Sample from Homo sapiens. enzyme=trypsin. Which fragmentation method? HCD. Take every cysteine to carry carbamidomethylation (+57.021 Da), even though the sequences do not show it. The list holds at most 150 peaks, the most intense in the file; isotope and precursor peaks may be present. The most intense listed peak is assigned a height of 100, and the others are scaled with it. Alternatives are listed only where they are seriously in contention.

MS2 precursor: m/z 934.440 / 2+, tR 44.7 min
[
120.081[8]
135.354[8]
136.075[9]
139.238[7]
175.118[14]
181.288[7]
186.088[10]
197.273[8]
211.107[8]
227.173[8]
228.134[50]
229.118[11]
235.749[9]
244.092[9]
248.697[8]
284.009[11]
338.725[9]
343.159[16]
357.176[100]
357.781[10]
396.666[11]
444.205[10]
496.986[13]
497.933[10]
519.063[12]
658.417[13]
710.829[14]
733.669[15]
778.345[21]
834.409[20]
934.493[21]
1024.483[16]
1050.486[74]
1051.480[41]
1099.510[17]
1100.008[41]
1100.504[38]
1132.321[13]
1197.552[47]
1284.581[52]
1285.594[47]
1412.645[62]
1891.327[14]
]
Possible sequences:
  LNEVQSFSEAQTEMVR [0.90]
Formula: C78H126N22O29S
Taxon: Homo sapiens
Observed mass: 1866.865 Da
Residues the ladder does not order: L1-N2, S8-E9, A10-V15
Matched peaks:
imm. F	120.081
y1	175.118
b2-NH3	211.107
b2	228.134
int(EV)	229.118
int(NE)	244.092
int(NEV)	343.159
b3	357.176
int(EVQS)	444.205
y7	834.409
y9	1050.486
y10	1197.552
y11	1284.581
y11 13C	1285.594
y12	1412.645